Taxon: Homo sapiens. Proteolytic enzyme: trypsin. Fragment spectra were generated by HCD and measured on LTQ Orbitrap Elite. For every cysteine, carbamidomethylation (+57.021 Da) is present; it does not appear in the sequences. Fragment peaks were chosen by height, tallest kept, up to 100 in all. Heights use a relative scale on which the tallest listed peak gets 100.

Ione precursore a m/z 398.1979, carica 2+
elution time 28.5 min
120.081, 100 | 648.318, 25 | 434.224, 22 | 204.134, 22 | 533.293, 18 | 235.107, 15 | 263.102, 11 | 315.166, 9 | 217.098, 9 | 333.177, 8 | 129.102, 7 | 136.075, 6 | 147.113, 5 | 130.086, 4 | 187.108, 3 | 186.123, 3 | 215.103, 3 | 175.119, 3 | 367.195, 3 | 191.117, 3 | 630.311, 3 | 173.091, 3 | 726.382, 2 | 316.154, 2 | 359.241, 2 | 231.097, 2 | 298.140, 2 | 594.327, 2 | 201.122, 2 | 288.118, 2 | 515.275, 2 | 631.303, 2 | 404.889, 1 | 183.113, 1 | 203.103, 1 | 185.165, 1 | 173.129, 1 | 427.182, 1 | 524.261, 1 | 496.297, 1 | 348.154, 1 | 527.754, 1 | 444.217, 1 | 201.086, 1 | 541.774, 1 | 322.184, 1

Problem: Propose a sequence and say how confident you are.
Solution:
#1 FDVTEGK 99%

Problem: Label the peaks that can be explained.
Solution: 147.113 y1, 204.134 y2, 333.177 y3, 434.224 y4, 533.293 y5, 648.318 y6, 263.102 b2, 129.102 y1-H2O, 130.086 y1-NH3, 186.123 y2-H2O, 187.108 y2-NH3, 315.166 y3-H2O, 316.154 y3-NH3, 630.311 y6-H2O, 235.107 a2, 173.129 internal VT-CO, 183.113 internal VT-H2O, 201.122 internal VT, 203.103 internal TE-CO, 215.103 internal DV, 231.097 internal TE, 288.118 internal TEG, 120.081 imm. F

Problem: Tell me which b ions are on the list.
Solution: b2.

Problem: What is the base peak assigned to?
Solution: That peak, m/z 120.081, is imm. F: the immonium ion of phenylalanine.